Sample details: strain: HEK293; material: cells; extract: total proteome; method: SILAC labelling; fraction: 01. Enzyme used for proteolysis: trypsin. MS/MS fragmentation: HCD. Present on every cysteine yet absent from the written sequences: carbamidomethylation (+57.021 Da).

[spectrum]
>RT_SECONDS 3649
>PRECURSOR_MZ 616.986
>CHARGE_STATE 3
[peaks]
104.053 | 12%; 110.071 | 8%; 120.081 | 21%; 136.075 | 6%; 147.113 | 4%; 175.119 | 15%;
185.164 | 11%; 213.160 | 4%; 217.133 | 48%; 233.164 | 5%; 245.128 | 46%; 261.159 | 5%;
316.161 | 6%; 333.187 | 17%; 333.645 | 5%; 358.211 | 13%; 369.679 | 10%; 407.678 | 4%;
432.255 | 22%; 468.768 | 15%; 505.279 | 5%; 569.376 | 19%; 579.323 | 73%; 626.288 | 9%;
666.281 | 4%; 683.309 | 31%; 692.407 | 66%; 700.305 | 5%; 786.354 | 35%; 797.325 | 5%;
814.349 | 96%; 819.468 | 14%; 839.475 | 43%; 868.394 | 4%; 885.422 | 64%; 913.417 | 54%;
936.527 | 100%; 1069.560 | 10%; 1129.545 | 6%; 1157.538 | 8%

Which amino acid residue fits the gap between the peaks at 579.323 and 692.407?
Spacing 113.084 -> leucine or isoleucine (L/I), residue mass 113.084.

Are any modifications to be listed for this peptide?
No modification to report.

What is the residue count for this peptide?
Number of residues: 16.

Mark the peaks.
175.119 -> y1 +R, 333.187 -> y3 +GT, 432.255 -> y4 +V, 579.323 -> y5 +F, 692.407 -> y6 +I, 839.475 -> y7 +F, 936.527 -> y8 +P, 468.768 -> y8^2, 626.288 -> b5, 683.309 -> b6 +G, 814.349 -> b7 +M, 407.678 -> b7^2, 913.417 -> b8 +V, 1157.538 -> b10 +PF, 316.161 -> y3-NH3, 666.281 -> b6-NH3, 333.645 -> b6-NH3^2, 797.325 -> b7-NH3, 786.354 -> a7, 885.422 -> a8, 1129.545 -> a10, 217.133 -> int PF-CO, 233.164 -> int FI-CO, 245.128 -> int PF, 261.159 -> int FI, 358.211 -> int PFI, 505.279 -> int PFIF, 700.305 -> int PREEGM, 104.053 -> imm. M, 120.081 -> imm. F

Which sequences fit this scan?
NPREEGMVPFIFVGTR
ID confidence: confident, 99%
Not ruled out: -

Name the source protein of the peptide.
RNA-binding protein FXR2 (FXR2, P51116), residues 336 to 351.

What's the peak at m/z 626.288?
m/z 626.288 is due to b5, that is, the first 5 residues (NPREE), charge 1+.